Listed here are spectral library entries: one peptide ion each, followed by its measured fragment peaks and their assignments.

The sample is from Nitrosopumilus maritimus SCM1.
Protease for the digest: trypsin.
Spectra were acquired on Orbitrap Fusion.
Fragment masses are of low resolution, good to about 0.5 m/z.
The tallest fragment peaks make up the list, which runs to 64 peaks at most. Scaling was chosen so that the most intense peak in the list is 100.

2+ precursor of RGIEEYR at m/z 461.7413
101.13 <11%>
102.05 <13%>
110.08 <37%>
112.17 <11%>
116.09 <9%>
129.17 <68%> [a1]
130.10 <22%>
136.08 <33%> [imm(Y)]
147.12 <29%>
155.13 <9%>
157.09 <17%>
158.14 <24%> [y1-NH3]
175.13 <48%> [y1]
195.10 <11%>
218.20 <16%>
226.18 <12%>
235.15 <10%>
240.12 <9%>
244.18 <12%>
258.16 <10%>
261.18 <10%>
276.22 <9%>
321.17 <9%> [y2-NH3]
322.24 <10%>
338.25 <100%> [y2]
339.26 <21%>
341.06 <11%>
355.76 <14%>
359.08 <15%>
360.20 <11%>
369.77 <25%>
370.22 <11%>
422.26 <9%>
429.19 <12%>
432.24 <17%>
432.75 <13%>
439.26 <10%> [b4-NH3]
444.18 <10%>
450.28 <9%> [y3-NH3]
453.30 <82%>
453.80 <41%>
456.31 <32%> [b4]
457.31 <9%> [b4 isotope]
467.26 <11%> [y3]
473.30 <16%>
540.34 <11%>
549.32 <9%>
557.31 <35%>
558.33 <11%>
568.26 <21%>
573.33 <17%>
585.36 <97%> [b5]
586.37 <28%> [b5 isotope]
604.41 <20%>
634.75 <13%>
720.39 <15%>
741.42 <18%>
748.45 <16%> [b6]
749.40 <13%>
766.39 <36%> [y6]
767.42 <16%> [y6 isotope]
828.45 <13%>
863.49 <16%>
864.48 <10%>
P(correct): 99%